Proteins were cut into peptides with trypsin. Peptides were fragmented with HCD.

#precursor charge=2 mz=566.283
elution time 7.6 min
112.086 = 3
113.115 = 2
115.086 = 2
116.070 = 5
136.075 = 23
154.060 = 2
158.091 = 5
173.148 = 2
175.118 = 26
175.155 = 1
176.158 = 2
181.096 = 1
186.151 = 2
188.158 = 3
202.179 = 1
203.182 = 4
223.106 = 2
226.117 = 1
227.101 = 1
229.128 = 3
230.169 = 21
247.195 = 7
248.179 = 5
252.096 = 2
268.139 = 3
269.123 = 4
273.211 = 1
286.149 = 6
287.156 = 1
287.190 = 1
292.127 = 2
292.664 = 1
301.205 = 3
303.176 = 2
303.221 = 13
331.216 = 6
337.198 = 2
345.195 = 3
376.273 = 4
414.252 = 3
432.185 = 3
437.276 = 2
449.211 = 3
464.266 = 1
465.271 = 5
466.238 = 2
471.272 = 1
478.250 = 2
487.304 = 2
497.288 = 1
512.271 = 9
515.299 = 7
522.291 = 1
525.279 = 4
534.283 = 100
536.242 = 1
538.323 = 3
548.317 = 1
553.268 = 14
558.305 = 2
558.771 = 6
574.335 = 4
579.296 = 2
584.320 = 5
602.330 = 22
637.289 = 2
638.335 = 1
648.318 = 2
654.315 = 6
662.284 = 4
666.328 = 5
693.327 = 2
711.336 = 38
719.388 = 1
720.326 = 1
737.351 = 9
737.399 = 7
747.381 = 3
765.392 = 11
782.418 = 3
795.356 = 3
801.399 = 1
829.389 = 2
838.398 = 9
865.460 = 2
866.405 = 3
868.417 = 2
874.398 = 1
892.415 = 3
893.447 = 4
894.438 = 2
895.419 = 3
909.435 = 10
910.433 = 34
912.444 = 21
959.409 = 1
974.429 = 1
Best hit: [TMT6plex]-TM[Oxidation]TSYQR (prob. 99%)
Modified residues: a TMT 6/10/11-plex tag on the N-terminus and oxidation on M2
Chemical formula: C44[13C]4H79N12[15N]O16S
Bond coverage: 6 of 6
Observed mass: 1130.551 Da
Fragment assignments:
mz,ion
534.283,p-CH4SO 2+
175.118,y1
136.075,immonium Y
602.330,b4-CH4SO
230.169,tag ion
553.268,y4
303.221,a1
765.392,b5-CH4SO
737.351,y6-CH4SO
515.299,b3-CH4SO
331.216,b1
654.315,y5
286.149,y2-NH3
158.091,y1-NH3
666.328,b4
893.447,b6-CH4SO
112.086,immonium R-NH3
414.252,b2-CH4SO
449.211,y3-NH3
637.289,y5-NH3
466.238,y3
579.296,b3
303.176,y2
478.250,b2
648.318,b4-H2O
829.389,b5
801.399,a5
536.242,y4-NH3
638.335,a4